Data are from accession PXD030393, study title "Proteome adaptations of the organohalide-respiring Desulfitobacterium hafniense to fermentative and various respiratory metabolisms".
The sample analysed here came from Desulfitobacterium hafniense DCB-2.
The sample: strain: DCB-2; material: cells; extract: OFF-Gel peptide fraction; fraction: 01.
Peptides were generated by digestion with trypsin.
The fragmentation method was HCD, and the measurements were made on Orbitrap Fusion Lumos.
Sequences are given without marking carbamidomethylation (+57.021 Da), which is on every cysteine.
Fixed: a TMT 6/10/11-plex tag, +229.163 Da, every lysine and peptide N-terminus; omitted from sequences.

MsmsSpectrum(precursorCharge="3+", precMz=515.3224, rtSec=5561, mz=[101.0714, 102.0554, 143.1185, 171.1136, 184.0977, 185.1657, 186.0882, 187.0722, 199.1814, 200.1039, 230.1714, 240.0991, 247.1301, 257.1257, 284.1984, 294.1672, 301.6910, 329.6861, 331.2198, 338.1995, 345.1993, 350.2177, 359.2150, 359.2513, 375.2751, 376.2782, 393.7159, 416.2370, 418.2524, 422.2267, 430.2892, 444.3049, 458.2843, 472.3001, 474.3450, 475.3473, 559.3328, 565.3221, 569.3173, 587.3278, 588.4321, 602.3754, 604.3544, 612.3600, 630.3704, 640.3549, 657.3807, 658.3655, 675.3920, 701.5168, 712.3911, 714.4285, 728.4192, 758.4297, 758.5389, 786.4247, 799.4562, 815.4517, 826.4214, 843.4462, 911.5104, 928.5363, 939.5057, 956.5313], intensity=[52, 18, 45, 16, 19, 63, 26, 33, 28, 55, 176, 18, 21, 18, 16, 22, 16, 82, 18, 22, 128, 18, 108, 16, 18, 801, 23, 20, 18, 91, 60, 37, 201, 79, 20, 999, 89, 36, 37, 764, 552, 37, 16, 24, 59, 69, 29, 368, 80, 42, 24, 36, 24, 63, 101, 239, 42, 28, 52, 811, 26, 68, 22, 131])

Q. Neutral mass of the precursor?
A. Computed: 1542.945 Da. Method: (m/z − 1.00728) × 3.

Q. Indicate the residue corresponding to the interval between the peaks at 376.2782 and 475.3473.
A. The gap is 99.0691, which matches valine (V), residue mass 99.0684.

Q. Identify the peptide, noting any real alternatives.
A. DLEAQGLLVK (99%)

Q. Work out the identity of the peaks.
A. 475.35 = y2, 843.45 = b6, 376.28 = y1, 587.33 = b3, 588.43 = y3, 658.37 = b4, 786.42 = b5, 458.28 = b2, 230.17 = cleaved tag, 956.53 = b7, 345.20 = b1, 758.54 = y5, 559.33 = a3, 640.35 = b4-H2O, 928.54 = a7, 758.43 = a5, 430.29 = a2, 630.37 = a4, 200.10 = internal AQ, 101.07 = imm Q, 826.42 = b6-NH3, 143.12 = internal GL-CO, 701.52 = y4, 569.32 = b3-H2O, 815.45 = a6, 186.09 = internal QG, 939.51 = b7-NH3, 257.13 = internal AQG, 102.06 = imm E, 171.11 = internal GL, 359.25 = y1-NH3, 284.20 = internal GLL